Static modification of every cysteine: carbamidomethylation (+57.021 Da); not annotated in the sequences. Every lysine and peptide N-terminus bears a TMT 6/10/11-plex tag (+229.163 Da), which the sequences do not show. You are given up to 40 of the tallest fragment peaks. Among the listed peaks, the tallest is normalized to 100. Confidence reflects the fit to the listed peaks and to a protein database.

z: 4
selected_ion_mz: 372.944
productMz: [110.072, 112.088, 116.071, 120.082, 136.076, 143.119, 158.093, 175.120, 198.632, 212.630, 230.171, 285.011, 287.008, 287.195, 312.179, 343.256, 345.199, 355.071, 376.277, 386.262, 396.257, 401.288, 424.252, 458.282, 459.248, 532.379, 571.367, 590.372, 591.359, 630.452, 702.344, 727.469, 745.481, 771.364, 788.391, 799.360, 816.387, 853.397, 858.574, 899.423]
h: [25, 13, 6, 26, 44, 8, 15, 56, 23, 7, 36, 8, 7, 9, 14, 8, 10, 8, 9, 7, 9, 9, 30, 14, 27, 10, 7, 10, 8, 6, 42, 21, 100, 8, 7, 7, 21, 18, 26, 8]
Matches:
1. GHYDNTIFHR | almost certain, 99%
Modifications: only the fixed ones
Molecular formula: C64[13C]4H98N19[15N]O18
Explained intensity: 54%
Taxon: Cupriavidus necator
Observed mass: 1487.747 Da
Annotated peaks: 175.120 is y1; 312.179 is y2; 459.248 is y3; 287.195 is b1; 424.252 is b2; 212.630 is b2++; 702.344 is b4; 816.387 is b5; 158.093 is y1-NH3; 799.360 is b5-NH3; 899.423 is b6-H2O; 396.257 is a2; 788.391 is a5; 110.072 is H immonium; 112.088 is R-NH3 immonium; 120.082 is F immonium; 136.076 is Y immonium; 230.171 is tag ion

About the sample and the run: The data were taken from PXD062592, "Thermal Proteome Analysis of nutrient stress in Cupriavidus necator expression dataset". Sample: Cupriavidus necator H16. The peptides come from proteins digested with trypsin. MS/MS acquired on Q Exactive. Where isotope peaks gave a fragment's charge, it was converted to its singly charged m/z.